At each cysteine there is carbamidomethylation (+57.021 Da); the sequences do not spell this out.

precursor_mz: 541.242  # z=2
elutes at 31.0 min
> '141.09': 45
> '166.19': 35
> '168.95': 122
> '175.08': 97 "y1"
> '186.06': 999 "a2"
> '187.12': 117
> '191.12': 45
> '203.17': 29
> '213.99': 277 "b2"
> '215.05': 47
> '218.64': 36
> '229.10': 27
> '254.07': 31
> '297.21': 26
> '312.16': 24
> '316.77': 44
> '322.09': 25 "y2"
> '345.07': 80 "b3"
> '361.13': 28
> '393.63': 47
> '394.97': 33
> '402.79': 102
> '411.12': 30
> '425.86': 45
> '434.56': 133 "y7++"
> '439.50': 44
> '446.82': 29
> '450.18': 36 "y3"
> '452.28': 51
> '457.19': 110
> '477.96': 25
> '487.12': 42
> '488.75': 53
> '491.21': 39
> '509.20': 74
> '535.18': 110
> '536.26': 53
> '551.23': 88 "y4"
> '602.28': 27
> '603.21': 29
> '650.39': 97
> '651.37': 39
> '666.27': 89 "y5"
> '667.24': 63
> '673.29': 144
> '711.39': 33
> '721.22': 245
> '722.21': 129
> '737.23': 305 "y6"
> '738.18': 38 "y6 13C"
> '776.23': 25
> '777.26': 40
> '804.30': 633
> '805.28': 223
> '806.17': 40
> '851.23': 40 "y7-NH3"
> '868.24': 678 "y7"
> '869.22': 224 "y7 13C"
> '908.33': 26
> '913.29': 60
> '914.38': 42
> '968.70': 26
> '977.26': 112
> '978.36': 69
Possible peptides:
- NVMADTQM[Oxidation]R (firm)
Modifications: oxidation on M8; Intensity explained: 46%; Protein match: Flotillin-like protein FloA (floA, D6GTG3); Location: 303-311

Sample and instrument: The biological source of the sample is Filifactor alocis. The proteins underwent trypsin digestion. Acquisition: HCD on Orbitrap Fusion. Fragments were measured at unit resolution, so match them within 0.5 m/z.